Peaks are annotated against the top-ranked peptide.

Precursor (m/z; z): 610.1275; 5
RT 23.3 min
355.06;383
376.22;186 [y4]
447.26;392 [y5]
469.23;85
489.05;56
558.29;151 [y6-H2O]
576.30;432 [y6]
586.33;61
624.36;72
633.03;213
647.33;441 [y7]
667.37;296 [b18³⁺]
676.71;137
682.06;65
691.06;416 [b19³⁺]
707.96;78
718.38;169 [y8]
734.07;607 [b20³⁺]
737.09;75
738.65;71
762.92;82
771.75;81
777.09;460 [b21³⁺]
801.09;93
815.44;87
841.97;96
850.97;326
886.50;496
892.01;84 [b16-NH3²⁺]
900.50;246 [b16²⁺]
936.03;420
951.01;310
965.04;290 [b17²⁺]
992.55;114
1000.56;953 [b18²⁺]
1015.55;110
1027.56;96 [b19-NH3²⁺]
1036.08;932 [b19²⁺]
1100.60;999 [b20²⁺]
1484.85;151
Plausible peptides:
1) SIVPRPPPSLKKLQEEEAAEEAAEAAKSA (high)
Calculated monoisotopic mass: 3045.5982 Da; Share of listed intensity explained: 66%; Backbone bonds with an ion: 10 of 28; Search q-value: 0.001; Order taken from the database: S1-E16, A26-A29

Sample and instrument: The sample derives from Arabidopsis thaliana. Sample conditions: material: rosette leaf, StrepTactin affinity eluate. Digestion enzyme: trypsin. MS/MS acquired on Q Exactive.